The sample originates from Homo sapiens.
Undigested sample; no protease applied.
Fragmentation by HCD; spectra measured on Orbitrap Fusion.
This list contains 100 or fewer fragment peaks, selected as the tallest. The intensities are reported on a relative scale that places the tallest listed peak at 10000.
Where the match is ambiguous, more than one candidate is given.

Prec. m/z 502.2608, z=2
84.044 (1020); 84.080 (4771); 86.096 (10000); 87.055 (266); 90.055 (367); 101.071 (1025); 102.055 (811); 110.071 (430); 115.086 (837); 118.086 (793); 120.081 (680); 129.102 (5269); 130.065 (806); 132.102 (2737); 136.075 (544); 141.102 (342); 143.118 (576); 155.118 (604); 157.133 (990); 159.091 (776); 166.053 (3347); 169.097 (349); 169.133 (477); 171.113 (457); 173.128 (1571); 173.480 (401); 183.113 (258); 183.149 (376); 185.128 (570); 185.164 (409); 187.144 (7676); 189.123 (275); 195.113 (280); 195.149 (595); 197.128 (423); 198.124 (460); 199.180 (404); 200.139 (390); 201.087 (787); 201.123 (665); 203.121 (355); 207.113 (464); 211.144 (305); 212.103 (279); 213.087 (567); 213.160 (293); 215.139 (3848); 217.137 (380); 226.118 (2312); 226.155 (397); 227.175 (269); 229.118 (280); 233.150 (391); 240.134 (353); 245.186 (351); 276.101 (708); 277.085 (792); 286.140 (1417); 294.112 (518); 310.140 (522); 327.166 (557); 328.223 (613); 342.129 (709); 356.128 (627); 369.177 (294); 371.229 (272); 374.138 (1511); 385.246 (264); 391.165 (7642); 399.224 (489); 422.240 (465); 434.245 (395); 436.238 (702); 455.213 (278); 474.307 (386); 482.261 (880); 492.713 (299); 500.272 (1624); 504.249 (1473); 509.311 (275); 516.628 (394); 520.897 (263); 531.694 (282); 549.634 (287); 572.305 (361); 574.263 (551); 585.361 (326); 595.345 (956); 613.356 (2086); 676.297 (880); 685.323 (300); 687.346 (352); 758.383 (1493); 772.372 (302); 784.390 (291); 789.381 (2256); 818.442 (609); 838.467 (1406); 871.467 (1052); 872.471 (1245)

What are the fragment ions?
  84.044 imm Q-NH3
  86.096 imm L/I
  101.071 imm Q
  102.055 y1-CH4SO
  143.118 int(LG-CO)
  166.053 y1
  171.113 int(LG)
  183.149 int(LP-CO)
  187.144 a2
  197.128 b2-H2O
  198.124 int(PQ-CO)
  199.180 int(LL-CO)
  201.123 int(DL-CO)
  211.144 int(LP)
  215.139 b2
  226.118 int(PQ)
  227.175 int(LL)
  229.118 int(DL)
  276.101 y2-H2O
  277.085 y2-NH3
  286.140 int(LGD)
  294.112 y2
  327.166 y3-CH4SO
  328.223 b3
  374.138 y3-NH3
  385.246 b4
  391.165 y3
  399.224 int(LLGD)
  482.261 b5-H2O
  500.272 b5
  504.249 y4
  585.361 a6
  595.345 b6-H2O
  613.356 b6
  676.297 y6
  789.381 y7
  838.467 b8

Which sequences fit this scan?
- TLLGDLPQM[Oxidation]: 99%

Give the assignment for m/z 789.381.
What appears at m/z 789.381 is y7, namely the last 7 residues (LGDLPQM), charge 1+.

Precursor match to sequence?
m/z (calc) = 502.2601; error = +1.5 ppm.

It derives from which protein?
Intermembrane lipid transfer protein VPS13D (VPS13D, Q5THJ4), residues 212 to 220.